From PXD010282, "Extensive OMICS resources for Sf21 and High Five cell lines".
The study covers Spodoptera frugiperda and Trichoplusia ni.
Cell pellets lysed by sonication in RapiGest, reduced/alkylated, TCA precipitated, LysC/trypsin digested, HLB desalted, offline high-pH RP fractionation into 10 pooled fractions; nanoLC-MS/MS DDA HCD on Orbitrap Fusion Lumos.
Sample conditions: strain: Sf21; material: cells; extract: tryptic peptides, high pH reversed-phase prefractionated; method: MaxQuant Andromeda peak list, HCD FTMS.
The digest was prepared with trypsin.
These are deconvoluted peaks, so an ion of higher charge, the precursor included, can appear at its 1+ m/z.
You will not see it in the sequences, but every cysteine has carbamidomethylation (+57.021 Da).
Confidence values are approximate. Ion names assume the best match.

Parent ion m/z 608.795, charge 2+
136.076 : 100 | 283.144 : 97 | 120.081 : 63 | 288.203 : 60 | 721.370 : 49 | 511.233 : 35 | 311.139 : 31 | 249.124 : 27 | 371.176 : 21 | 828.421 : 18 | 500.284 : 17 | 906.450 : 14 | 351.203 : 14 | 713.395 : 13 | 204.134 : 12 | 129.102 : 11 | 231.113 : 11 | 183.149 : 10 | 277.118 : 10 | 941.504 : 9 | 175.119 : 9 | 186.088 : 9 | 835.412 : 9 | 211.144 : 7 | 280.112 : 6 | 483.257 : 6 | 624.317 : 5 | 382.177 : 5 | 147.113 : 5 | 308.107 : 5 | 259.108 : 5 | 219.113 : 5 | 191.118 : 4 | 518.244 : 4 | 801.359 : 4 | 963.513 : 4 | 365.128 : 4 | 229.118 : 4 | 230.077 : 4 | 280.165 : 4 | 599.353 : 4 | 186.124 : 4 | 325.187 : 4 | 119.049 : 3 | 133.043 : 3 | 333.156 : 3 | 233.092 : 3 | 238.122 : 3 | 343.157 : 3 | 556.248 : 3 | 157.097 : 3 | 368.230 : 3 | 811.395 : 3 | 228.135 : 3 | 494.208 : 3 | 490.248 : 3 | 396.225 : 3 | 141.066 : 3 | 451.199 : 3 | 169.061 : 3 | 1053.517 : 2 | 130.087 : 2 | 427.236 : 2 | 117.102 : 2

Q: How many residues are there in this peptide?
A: Number of residues: 10.

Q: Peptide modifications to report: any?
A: No reportable modification.

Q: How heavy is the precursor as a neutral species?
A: Applying (m/z − 1.00728) × 2 yields 1215.575 Da.

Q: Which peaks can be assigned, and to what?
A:
Imm-F	120.08
y1-18	129.10
y1-17	130.09
Imm-C(cam)	133.04
Imm-Y	136.08
y1	147.11
internal-PI-28	183.15
internal-AN	186.09
y2-18	186.12
internal-FA-28	191.12
y2	204.13
internal-PI	211.14
internal-FA	219.11
internal-CF-28	280.11
a2	283.14
internal-CF	308.11
b2	311.14
internal-NPI	325.19
internal-FAN	333.16
y3	351.20
internal-CFG	365.13
internal-PIC	371.18
b3	382.18
internal-ANPI	396.23
y4-17	494.21
y4	511.23
internal-PICF	518.24
y5	624.32
y6	721.37
y7	835.41
y8	906.45
y9	1053.52

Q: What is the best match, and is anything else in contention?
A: YFANPICFGK (firm, 99%)